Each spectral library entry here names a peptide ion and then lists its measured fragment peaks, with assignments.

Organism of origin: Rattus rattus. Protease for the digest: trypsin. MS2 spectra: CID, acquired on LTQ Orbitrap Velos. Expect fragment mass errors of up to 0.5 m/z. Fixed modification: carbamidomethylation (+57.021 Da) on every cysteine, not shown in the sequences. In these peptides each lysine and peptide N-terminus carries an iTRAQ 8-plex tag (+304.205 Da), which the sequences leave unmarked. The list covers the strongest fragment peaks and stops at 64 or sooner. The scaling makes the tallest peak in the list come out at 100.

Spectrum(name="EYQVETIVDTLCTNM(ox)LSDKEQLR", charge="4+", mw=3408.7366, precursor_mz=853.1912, ions=[(908.3, 100.0, "y_12++"), (1122.4, 63.0, "y_16++"), (1072.9, 59.5, "y_15++"), (575.5, 39.7), (964.8, 31.8, "y_13++"), (1036.7, 30.8, "b_6-H2O"), (742.3, 30.8, "b_10++"), (909.2, 29.8), (789.8, 27.3, "b_11-H2O++"), (1123.2, 26.6), (1073.7, 24.9), (725.5, 24.5, "b_3"), (1015.3, 22.4, "y_14++"), (1167.7, 22.1, "b_7"), (1063.9, 21.5, "y_15-H2O++"), (1113.4, 19.8, "y_16-H2O++"), (824.6, 19.5, "b_4"), (519.0, 19.4), (777.8, 19.0, "y_10++"), (828.2, 18.1, "y_11++"), (1054.7, 16.2, "b_6"), (1064.8, 14.3), (953.6, 13.8, "b_5"), (1079.5, 13.4), (1037.6, 12.4), (590.4, 12.1, "y_7++"), (1168.7, 12.1, "b_7 iso1"), (733.6, 12.0), (633.9, 11.6, "b_8++"), (584.6, 11.5, "b_7++"), (965.8, 10.9), (1114.3, 10.6), (732.8, 9.9), (434.4, 9.5, "b_1"), (899.7, 9.4), (634.6, 8.1), (1055.7, 7.7, "b_6 iso1"), (546.9, 7.5), (825.6, 7.5, "b_4 iso1"), (1060.3, 7.4), (1041.9, 7.3), (1266.7, 7.2, "b_8"), (748.9, 7.0), (1035.9, 7.0), (1059.4, 6.9), (1229.4, 6.9, "y_18++"), (790.6, 6.8), (726.5, 6.8, "b_3 iso1"), (527.8, 6.7), (1016.1, 6.7), (591.0, 6.7), (820.0, 6.6), (561.4, 6.2), (999.3, 5.9), (796.2, 5.9), (1178.8, 5.8, "y_17++"), (743.0, 5.7), (954.6, 5.5, "b_5 iso1"), (1169.8, 5.5), (597.4, 4.9, "b_2"), (977.7, 4.8, "y_5"), (298.3, 4.8), (899.0, 4.7), (545.4, 4.7, "y_4")])
Match confidence: 0.99

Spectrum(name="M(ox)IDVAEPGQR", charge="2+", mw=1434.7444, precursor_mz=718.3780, ions=[(686.4, 100.0), (687.0, 58.5), (457.3, 53.3, "y_4"), (979.6, 29.9, "b_6"), (756.4, 27.7, "y_7"), (915.6, 17.6), (1067.6, 16.8), (984.6, 12.2, "y_9"), (1068.6, 11.8), (680.4, 11.5, "b_3"), (616.4, 10.8), (980.6, 10.5, "b_6 iso1"), (388.3, 9.9), (1131.6, 9.5), (916.6, 8.9), (657.4, 8.4, "y_6"), (452.3, 8.1, "b_1"), (458.2, 7.4, "y_4 iso1"), (871.5, 6.8, "y_8"), (757.5, 6.6, "y_7 iso1"), (1132.6, 6.1), (606.5, 6.0), (617.3, 6.0), (985.5, 5.7, "y_9 iso1"), (440.2, 5.6, "y_4-NH3"), (677.6, 4.7), (779.6, 4.7), (501.4, 4.0), (681.4, 4.0, "b_3 iso1"), (786.5, 3.8), (590.5, 3.3), (872.6, 3.2, "y_8 iso1"), (605.4, 3.2), (305.4, 3.0), (1114.7, 3.0), (682.4, 2.8), (851.6, 2.6), (565.4, 2.5, "b_2"), (586.5, 2.5), (658.5, 2.5, "y_6 iso1"), (1133.6, 2.4, "b_8"), (850.7, 2.4), (914.7, 2.3), (674.3, 2.2), (441.4, 2.2, "y_4-NH3 iso1"), (669.4, 2.2), (715.4, 2.1), (1153.6, 2.1), (387.4, 2.0), (978.6, 2.0), (434.4, 1.9), (547.3, 1.9), (1228.7, 1.8), (439.3, 1.7, "y_4-H2O"), (910.7, 1.7), (636.5, 1.7), (595.5, 1.7), (1294.7, 1.6), (740.5, 1.6), (1041.3, 1.6), (1290.7, 1.6), (664.1, 1.6), (758.6, 1.6), (1217.7, 1.5)])
Match confidence: 0.99

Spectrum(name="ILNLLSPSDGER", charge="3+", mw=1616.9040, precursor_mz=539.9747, ions=[(747.4, 100.0, "y_7"), (660.4, 79.2, "y_6"), (480.0, 54.7, "b_6++"), (645.5, 52.7, "b_3"), (758.6, 49.6, "b_4"), (436.4, 43.7, "b_5++"), (379.8, 33.2, "b_4++"), (418.4, 31.1, "b_1"), (748.4, 27.4, "y_7 iso1"), (842.5, 26.9, "y_8-H2O"), (506.0, 26.5), (507.1, 24.7), (374.4, 23.0, "y_7++"), (283.2, 21.1), (330.9, 21.1, "y_6++"), (661.3, 18.8, "y_6 iso1"), (871.7, 18.5, "b_5"), (563.3, 18.0, "y_5"), (759.6, 16.9, "b_4 iso1"), (860.5, 14.6, "y_8"), (365.5, 14.5, "y_7-H2O++"), (421.9, 13.6, "y_8-H2O++"), (646.5, 13.4, "b_3 iso1"), (282.2, 11.5, "y_5++"), (284.2, 11.0), (843.5, 10.8, "y_8-H2O iso1"), (361.3, 10.4, "y_3"), (380.5, 10.0), (958.8, 8.4, "b_6"), (757.6, 7.8), (872.8, 7.6, "b_5 iso1"), (476.4, 7.5, "y_4"), (281.2, 7.1), (285.2, 6.9), (323.2, 6.7), (511.3, 5.9), (592.0, 5.5), (496.7, 5.5), (861.6, 5.1, "y_8 iso1"), (470.8, 4.7), (471.4, 4.7), (390.3, 4.5), (478.2, 4.4), (510.6, 4.4), (419.4, 4.3, "b_1 iso1"), (497.4, 4.2), (955.5, 4.1, "y_9-H2O"), (417.3, 4.1), (509.0, 4.0), (512.3, 3.9), (601.1, 3.8, "y_11++"), (412.8, 3.8), (427.6, 3.7), (431.0, 3.4, "y_8++"), (460.8, 3.3), (457.5, 3.1), (713.8, 3.0), (729.5, 3.0), (620.4, 2.9), (644.5, 2.9), (452.5, 2.8), (611.7, 2.8), (564.3, 2.8, "y_5 iso1"), (411.2, 2.7)])
Match confidence: 0.99

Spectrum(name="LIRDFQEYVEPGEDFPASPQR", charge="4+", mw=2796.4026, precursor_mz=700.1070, ions=[(799.7, 100.0, "b_10++"), (655.4, 72.1, "y_6"), (998.8, 47.4, "b_14++ or y_17++"), (1072.3, 30.3, "b_15++"), (601.0, 22.9, "y_11++"), (656.4, 21.4, "y_6 iso1"), (735.2, 19.2, "b_9++"), (800.7, 15.1), (328.4, 14.6, "y_6++"), (999.7, 10.5), (399.2, 10.4), (715.1, 8.5, "y_13++"), (558.3, 8.0, "y_5"), (941.3, 8.0), (1073.2, 7.6), (400.3, 7.2), (487.3, 6.8, "y_4"), (802.5, 6.1), (518.2, 5.6), (603.8, 5.4, "b_7++"), (546.2, 5.3), (917.5, 4.6, "y_8"), (657.4, 4.1), (602.0, 4.1), (401.5, 3.7), (451.4, 3.6), (591.9, 3.5), (604.5, 3.2), (803.5, 3.1), (771.4, 2.7), (580.4, 2.7), (736.1, 2.6), (284.2, 2.5), (559.3, 2.5, "y_5 iso1"), (1063.3, 2.5), (637.4, 2.4, "y_6-H2O"), (877.3, 2.3), (528.2, 2.3), (672.3, 2.3), (932.7, 2.3), (651.6, 2.2), (918.5, 2.2, "y_8 iso1"), (488.2, 2.2, "y_4 iso1"), (547.2, 2.1), (790.6, 2.0), (794.5, 2.0), (638.5, 2.0), (628.2, 2.0), (629.4, 1.9), (848.9, 1.9), (665.5, 1.9), (666.3, 1.9), (990.3, 1.8), (716.0, 1.7), (1200.7, 1.7, "y_11"), (721.8, 1.7), (892.6, 1.7), (827.1, 1.7), (671.4, 1.7), (1200.0, 1.6), (775.3, 1.6), (894.5, 1.5), (893.7, 1.5), (747.7, 1.5)])
Match confidence: 0.99